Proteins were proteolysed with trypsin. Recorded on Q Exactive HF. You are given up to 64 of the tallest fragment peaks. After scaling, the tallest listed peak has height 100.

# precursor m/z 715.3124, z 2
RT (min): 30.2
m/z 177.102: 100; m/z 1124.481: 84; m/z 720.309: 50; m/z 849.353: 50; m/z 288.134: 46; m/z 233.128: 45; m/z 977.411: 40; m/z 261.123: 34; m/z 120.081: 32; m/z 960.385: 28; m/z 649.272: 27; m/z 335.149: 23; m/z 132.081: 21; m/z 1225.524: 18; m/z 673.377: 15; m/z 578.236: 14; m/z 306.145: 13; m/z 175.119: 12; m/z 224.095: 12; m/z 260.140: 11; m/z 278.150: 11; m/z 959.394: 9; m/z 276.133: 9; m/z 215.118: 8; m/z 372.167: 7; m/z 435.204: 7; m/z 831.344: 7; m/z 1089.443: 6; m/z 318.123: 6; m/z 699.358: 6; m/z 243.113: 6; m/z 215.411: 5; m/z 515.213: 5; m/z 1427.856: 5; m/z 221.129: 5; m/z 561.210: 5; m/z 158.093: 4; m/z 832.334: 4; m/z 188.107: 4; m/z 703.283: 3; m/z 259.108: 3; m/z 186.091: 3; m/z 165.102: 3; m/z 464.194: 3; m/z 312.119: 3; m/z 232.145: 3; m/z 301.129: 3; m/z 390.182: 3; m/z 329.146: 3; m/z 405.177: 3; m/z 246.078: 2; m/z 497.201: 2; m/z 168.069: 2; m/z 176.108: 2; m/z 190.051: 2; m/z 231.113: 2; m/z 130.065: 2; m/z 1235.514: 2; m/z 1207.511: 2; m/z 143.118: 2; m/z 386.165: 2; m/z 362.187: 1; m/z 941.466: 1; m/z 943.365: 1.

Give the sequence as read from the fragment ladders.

The precursor's neutral mass is 1428.610 Da, given m/z 715.3124 and charge 2+.

Reading the y ions from the C-terminus, with water plus a proton (19.018) as the start:
y1 175.119: +156.101 = R
y2 335.149: +160.030 = C(+57.02)
y3 464.194: +129.045 = E
y4 578.236: +114.042 = N
y5 649.272: +71.036 = A
y6 720.309: +71.037 = A
y7 849.353: +129.044 = E
y8 977.411: +128.058 = Q
y9 1124.481: +147.070 = F
y10 1225.524: +101.043 = T
From the last y ion to the intact peptide (MH+): 204.09 = F with the terminal +57.02

[Carbamidomethyl]-FTFQEAANEC[Carbamidomethyl]R matches; calculated mass 1428.609 Da.

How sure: highly likely, 85%
Peaks accounted for: {"y1 +R": 175.119, "y2 +C[Carbamidomethyl]": 335.149, "y3 +E": 464.194, "y4 +N": 578.236, "y5 +A": 649.272, "y6 +A": 720.309, "y7 +E": 849.353, "y8 +Q": 977.411, "y9 +F": 1124.481, "y10 +T": 1225.524, "b2 +[Carbamidomethyl]-FT": 306.145, "y1-17": 158.093, "y2-17": 318.123, "y4-17": 561.210, "y6-17": 703.283, "y7-18": 831.344, "y7-17": 832.334, "y8-18": 959.394, "y8-17": 960.385, "y10-18": 1207.511, "b2-18": 288.134, "b3-18": 435.204, "a1": 177.102, "a2": 278.150, "internal-FQ": 276.133, "internal-QEA": 329.146, "internal-EAAN": 386.165, "internal-FQE": 405.177, "immonium F": 120.081}